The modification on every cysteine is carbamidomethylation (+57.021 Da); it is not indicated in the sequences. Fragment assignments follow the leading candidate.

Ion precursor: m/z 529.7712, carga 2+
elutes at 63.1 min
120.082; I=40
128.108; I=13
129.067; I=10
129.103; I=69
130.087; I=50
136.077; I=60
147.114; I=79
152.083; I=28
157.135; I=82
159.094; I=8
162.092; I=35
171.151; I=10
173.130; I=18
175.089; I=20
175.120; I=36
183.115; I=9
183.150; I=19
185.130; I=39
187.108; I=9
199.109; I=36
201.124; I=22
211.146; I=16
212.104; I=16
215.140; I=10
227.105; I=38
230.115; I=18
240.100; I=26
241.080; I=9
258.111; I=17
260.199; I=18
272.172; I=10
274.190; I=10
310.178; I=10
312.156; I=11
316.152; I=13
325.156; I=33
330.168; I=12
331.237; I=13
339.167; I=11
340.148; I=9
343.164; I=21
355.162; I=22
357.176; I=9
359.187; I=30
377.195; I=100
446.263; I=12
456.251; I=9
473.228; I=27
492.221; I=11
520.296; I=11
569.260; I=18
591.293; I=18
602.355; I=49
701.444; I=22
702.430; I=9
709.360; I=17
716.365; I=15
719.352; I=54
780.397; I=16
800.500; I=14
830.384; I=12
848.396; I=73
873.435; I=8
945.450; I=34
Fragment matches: 175.120 y1 +R; 377.195 y2 +W(+15.99); 492.221 y3 +D; 591.293 y4 +V; 719.352 y5 +Q; 848.396 y6 +E; 945.450 y7 +P; 473.228 y7^2; 211.146 b2 +LP; 359.187 y2-18; 830.384 y6-18; 183.150 a2; 343.164 int. QVD; 355.162 int. PEQ; 569.260 int. PEQVD; 159.094 imm(W)
Plausible peptides:
1. LPEQVDW(+15.99)R [90%]
Mods: oxidation on W7
Formula: C47H71N13O15
Calculated monoisotopic mass: 1057.5193 Da
Mass error: +8.1 ppm
Intensity explained: 31%
Neutral mass: 1057.528 Da

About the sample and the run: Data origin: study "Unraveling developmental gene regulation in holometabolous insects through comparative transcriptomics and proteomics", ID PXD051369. Species of origin: Bombyx mori. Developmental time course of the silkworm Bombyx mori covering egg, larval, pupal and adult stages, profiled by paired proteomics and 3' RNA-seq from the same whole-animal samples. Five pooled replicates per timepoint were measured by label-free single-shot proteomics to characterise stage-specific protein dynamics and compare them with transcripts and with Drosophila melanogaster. The sample: material: whole animal; time: egg, freshly laid (white); stage: egg. Enzymatic digestion was performed using trypsin. Acquired on Orbitrap Exploris 480 with HCD.